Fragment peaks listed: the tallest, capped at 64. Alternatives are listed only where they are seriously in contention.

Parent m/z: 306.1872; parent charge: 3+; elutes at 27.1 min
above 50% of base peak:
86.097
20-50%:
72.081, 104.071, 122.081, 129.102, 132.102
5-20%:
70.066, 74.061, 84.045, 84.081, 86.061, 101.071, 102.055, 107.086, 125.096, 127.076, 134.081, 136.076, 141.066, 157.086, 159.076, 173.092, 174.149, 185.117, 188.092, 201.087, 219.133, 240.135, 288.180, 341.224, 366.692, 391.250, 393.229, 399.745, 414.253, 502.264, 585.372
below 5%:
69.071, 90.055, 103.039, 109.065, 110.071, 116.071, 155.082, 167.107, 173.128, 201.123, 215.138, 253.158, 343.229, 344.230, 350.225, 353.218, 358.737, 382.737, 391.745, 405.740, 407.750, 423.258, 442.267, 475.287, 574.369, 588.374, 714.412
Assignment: AEKLKQSL
Confidence: firm
Other contenders: -
Mods: none; Precursor mass error: +0.9 ppm; Cleavages seen: 6 of 7; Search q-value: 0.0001; Source protein: Large ribosomal subunit protein eL38 (RPL38, P63173); Residues: 53-60; Organism: Homo sapiens; Neutral mass: 915.540 Da; Order not shown by the fragments: K5-Q6
Interpreted peaks: 84.05 Imm-E-H2O; 84.08 Imm-K-NH3; 86.10 Imm-L/I; 101.07 Imm-Q; 102.06 Imm-E; 132.10 y(1); 173.09 a(2); 201.09 b(2); 201.12 y(2)-H2O; 219.13 y(2); 350.23 y(6)-NH3++; 358.74 y(6)++; 393.23 b(7)++; 414.25 y(7)-H2O++; 423.26 y(7)++; 442.27 b(4); 475.29 y(4); 588.37 y(5)

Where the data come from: organism=Homo sapiens. Experimental condition: strain: HMy2.C1R transfected with HLA-B*40:02; material: B lymphoblastoid cells; extract: HLA class I-bound peptides (W6/32 immunoaffinity, acid elution). Protease treatment was omitted before the peptides were measured. Recorded with HCD fragmentation (instrument: Q Exactive).